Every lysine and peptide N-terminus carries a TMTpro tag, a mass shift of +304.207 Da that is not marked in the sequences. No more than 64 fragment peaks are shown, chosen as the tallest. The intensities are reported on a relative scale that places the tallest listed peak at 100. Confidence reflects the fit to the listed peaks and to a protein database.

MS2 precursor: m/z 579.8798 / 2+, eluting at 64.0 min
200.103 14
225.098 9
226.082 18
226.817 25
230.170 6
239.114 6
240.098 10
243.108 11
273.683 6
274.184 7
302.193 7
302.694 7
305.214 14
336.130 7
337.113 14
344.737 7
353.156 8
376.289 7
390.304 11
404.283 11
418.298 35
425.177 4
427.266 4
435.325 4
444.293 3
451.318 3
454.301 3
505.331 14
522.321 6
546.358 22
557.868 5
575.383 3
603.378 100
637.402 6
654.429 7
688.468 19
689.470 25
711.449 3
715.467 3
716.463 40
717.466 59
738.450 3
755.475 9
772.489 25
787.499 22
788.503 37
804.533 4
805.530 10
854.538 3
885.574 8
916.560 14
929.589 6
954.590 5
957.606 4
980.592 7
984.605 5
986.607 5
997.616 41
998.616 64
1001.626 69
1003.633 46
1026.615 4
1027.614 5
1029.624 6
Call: VTPIGIVR (90%)
PTMs: only the fixed ones; Mass error: -0.5 ppm; Backbone bonds with an ion: 5 of 7; Protein match: Exonuclease (B9G79_03145, A0A1Z3N582); Position in protein: 236-243; Species: Bdellovibrio bacteriovorus; Observed mass: 1157.745 Da; Order taken from the database: P3-I4, V7-R8
Peaks accounted for: [(274.184, "y2"), (305.214, "whole tag"), (376.289, "a1"), (404.283, "b1"), (427.266, "y4-17"), (444.293, "y4"), (505.331, "b2"), (637.402, "y6-17"), (654.429, "y6"), (715.467, "b4"), (738.450, "y7-17"), (755.475, "y7"), (772.489, "b5"), (885.574, "b6")]

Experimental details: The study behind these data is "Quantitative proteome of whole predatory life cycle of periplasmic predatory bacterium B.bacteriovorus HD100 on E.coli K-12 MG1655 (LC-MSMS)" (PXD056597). Material from Bdellovibrio bacteriovorus HD100 was analysed. The digest was prepared with trypsin. Spectrometer: Orbitrap Fusion Lumos.